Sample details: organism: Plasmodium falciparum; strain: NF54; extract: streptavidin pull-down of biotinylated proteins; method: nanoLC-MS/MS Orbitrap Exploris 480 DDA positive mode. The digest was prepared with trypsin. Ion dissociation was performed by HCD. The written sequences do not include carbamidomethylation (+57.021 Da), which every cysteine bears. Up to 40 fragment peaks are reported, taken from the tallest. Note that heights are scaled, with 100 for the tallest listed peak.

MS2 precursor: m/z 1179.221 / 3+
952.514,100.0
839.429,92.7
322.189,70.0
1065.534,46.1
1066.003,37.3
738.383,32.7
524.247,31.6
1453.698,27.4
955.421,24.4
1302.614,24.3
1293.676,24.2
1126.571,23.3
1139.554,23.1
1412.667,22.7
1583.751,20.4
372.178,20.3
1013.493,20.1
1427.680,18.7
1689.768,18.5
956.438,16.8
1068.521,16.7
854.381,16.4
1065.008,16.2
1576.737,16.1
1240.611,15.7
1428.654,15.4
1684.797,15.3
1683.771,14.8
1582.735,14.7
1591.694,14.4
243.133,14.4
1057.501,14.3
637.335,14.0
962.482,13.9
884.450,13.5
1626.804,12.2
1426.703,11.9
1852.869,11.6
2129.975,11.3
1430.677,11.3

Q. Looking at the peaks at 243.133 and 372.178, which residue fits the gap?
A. With a residue mass of 129.043, glutamate (E) matches the gap of 129.045.

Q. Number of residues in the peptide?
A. 29 residues long.

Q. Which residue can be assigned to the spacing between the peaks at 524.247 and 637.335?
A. A gap of 113.088 fits leucine or isoleucine (L/I), residue mass 113.084.

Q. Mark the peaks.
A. 322.189 y2 +FR, 524.247 y4 +SD, 637.335 y5 +L, 738.383 y6 +T, 839.429 y7 +T, 952.514 y8 +I, 1293.676 y11 +NNI, 1453.698 y12 +C, 1582.735 y13 +E, 1683.771 y14 +T, 243.133 b2 +IE, 372.178 b3 +E, 884.450 b7, 1013.493 b8 +E, 1126.571 b9 +I, 1240.611 b10 +N, 1412.667 b12 +GD, 1689.768 b14 +YN, 1852.869 b15 +Y, 1583.751 y13 isotope

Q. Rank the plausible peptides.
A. IEEIYVHEINGDYNYTECNNIITTLSDFR
Estimated confidence: 0.99

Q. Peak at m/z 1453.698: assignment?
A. m/z 1453.698 is labelled y12, which refers to the last 12 residues (CNNIITTLSDFR), charge 1+.

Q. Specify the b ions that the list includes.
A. b2, b3, b7, b8, b9, b10, b12, b14 and b15.